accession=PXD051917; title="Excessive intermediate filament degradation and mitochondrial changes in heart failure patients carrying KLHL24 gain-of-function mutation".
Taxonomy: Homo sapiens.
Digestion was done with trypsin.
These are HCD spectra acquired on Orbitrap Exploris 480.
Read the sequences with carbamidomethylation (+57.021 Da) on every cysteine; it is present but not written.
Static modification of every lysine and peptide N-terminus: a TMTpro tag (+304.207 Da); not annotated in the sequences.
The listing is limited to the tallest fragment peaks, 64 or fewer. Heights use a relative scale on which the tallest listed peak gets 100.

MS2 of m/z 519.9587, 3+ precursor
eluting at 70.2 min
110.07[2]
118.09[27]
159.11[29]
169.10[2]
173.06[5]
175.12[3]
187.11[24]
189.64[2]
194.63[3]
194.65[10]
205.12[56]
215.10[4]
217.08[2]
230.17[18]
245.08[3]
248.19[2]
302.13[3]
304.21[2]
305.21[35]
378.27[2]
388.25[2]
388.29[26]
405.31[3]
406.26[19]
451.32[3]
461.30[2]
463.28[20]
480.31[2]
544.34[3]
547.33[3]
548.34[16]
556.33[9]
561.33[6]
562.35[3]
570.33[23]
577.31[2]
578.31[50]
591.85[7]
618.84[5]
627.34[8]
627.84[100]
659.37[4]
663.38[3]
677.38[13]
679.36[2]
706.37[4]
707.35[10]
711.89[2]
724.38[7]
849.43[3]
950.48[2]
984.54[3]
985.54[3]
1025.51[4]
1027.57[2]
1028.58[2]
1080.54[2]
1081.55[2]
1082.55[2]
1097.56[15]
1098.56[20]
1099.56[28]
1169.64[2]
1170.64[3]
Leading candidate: TGDEKDVSV (confidence 0.99)
Monoisotopic mass: 1556.8543 Da
Backbone bonds with an ion: 8 of 8
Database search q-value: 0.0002
Protein: Hsp90 co-chaperone Cdc37 (CDC37, Q16543)
Residues: 370-378
Order not shown by the fragments: none
Fragment assignments: 118.09 (y1), 173.06 (int(GD)), 187.11 (y2-H2O), 205.12 (y2), 215.10 (int(DV)), 217.08 (int(DE-CO)), 245.08 (int(DE)), 302.13 (int(DVS)), 305.21 (intact tag), 378.27 (a1), 406.26 (b1), 463.28 (b2), 544.34 (int(EK-H2O)), 548.34 (int(KD)), 561.33 (b5-H2O++), 562.35 (int(EK)), 570.33 (b5++), 578.31 (b3), 618.84 (b6-H2O++), 627.84 (b6++), 677.38 (b7++), 679.36 (a4), 707.35 (b4), 711.89 (b8-H2O++)